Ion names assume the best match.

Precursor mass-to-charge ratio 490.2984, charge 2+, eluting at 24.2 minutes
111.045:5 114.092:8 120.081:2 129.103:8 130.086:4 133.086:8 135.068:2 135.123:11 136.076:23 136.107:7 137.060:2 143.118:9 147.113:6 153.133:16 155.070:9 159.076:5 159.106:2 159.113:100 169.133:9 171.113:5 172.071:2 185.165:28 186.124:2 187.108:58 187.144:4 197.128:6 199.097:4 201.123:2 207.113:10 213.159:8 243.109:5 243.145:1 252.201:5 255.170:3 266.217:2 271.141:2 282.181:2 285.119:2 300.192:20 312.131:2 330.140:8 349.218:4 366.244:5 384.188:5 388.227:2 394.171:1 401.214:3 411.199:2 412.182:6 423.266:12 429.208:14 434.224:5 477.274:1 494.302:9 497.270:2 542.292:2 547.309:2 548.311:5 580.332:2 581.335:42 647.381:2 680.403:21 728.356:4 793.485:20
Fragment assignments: 153.133 y1+, 252.201 y2+, 366.244 y3+, 423.266 y4+, 494.302 y5+, 581.335 y6+, 680.403 y7+, 793.485 y8+, 187.108 b2+, 300.192 b3+, 135.123 y1-H2O+, 136.107 y1-NH3+, 349.218 y3-NH3+, 477.274 y5-NH3+, 282.181 b3-H2O+, 159.113 a2+, 159.076 SA internal, 172.071 GN internal, 185.165 VL-CO internal, 213.159 VL internal, 243.109 AGN internal, 271.141 GNV internal, 330.140 SAGN internal
Top hit: SVLVSAGNVK(+6) (confidence 99%)
PTMs: a heavy SILAC label on K10
Formula: C36[13C]6H76N12O14
Precursor mass error: +1.8 ppm
Bond coverage: 8 of 9
Species: Mus musculus
Observed mass: 978.582 Da

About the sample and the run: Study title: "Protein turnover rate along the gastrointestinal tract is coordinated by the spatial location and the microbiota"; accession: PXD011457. The analysed material came from Mus musculus. Recorded for this sample: treatment: germ-free. The protease here was trypsin. Note that fragmentation was by HCD.